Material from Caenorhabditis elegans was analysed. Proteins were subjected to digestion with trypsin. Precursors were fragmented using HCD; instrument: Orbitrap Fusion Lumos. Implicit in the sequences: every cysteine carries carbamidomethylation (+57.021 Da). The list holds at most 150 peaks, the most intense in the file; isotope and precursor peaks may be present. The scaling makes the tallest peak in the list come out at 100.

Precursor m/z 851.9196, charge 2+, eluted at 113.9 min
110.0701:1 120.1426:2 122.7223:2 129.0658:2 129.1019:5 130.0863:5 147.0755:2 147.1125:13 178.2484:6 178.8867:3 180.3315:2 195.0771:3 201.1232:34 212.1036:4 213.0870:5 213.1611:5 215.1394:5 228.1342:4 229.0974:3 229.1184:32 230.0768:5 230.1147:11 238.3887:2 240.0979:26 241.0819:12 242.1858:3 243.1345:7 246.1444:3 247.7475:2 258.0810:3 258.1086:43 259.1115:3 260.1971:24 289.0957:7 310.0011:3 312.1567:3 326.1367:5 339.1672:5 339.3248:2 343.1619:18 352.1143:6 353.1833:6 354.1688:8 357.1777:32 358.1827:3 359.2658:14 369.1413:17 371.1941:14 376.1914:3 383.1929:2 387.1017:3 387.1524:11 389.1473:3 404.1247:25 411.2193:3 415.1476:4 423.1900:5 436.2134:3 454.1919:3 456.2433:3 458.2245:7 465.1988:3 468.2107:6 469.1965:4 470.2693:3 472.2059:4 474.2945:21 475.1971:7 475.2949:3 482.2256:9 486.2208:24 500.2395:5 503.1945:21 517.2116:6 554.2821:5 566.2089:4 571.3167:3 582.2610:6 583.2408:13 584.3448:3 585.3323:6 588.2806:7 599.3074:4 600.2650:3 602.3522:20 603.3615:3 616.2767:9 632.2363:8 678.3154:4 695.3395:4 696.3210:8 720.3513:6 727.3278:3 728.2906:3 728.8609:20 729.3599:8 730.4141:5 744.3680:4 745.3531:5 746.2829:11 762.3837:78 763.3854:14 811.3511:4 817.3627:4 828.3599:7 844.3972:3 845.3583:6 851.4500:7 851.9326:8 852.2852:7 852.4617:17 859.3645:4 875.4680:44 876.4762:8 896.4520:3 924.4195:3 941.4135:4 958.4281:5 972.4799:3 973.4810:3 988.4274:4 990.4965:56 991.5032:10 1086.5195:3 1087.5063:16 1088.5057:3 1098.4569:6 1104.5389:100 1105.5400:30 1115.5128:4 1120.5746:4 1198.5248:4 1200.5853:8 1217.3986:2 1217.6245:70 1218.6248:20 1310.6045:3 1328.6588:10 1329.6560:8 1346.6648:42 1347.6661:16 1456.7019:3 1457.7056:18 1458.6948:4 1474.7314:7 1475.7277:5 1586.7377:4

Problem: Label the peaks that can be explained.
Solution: 129.10 (y1-18), 130.09 (y1-17), 147.11 (y1), 201.12 (a2), 213.16 (VL internal), 215.14 (EL-28 internal), 228.13 (LN internal), 229.12 (b2), 230.08 (ND internal), 230.11 (EQ-28 internal), 240.10 (EQ-18 internal), 242.19 (y2-18), 243.13 (EL internal), 258.11 (EQ internal), 259.11 (EQ internal isotope), 260.20 (y2), 289.10 (CQ internal), 339.17 (b3-18), 343.16 (LND internal), 353.18 (QEL-18 internal), 357.18 (b3), 358.18 (b3 isotope), 359.27 (y3), 369.14 (EQE-18 internal), 371.19 (QEL internal), 387.15 (EQE internal), 389.15 (DIC internal), 404.12 (CQD internal), 456.24 (LNDI internal), 458.22 (a4), 468.21 (b4-18), 469.20 (b4-17), 472.21 (ELND internal), 474.29 (y4), 475.29 (y4 isotope), 486.22 (b4), 500.24 (EQEL internal), 503.19 (NDIC internal), 517.21 (DICQ internal), 584.34 (y5-18), 599.31 (b5), 602.35 (y5), 695.34 (b6-18), 696.32 (b6-17), 728.86 (y12-18^2+), 729.36 (y12-18^2+ isotope), 744.37 (y6-18), 745.35 (y6-17), 762.38 (y6), 763.39 (y6 isotope), 811.35 (b7-17), 875.47 (y7), 876.48 (y7 isotope), 972.48 (y8-18), 973.48 (y8-18 isotope), 990.50 (y8), 991.50 (y8 isotope), 1086.52 (y9-18), 1087.51 (y9-17), 1088.51 (y9-17 isotope), 1104.54 (y9), 1105.54 (y9 isotope), 1200.59 (y10-17), 1217.62 (y10), 1218.62 (y10 isotope), 1328.66 (y11-18), 1329.66 (y11-18 isotope), 1346.66 (y11), 1347.67 (y11 isotope), 1456.70 (y12-18), 1457.71 (y12-17), 1474.73 (y12), 1475.73 (y12 isotope), 1586.74 (y13-17)

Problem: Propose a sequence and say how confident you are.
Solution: VEQELNDICQDVLK
Estimated probability: 0.99
Not ruled out: none close

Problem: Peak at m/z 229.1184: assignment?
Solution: Ion b2 is the peak at m/z 229.1184: the first 2 residues (VE), charge 1+.

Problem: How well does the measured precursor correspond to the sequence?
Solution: The calculated m/z comes out at 851.9195, for an error of +0.2 ppm.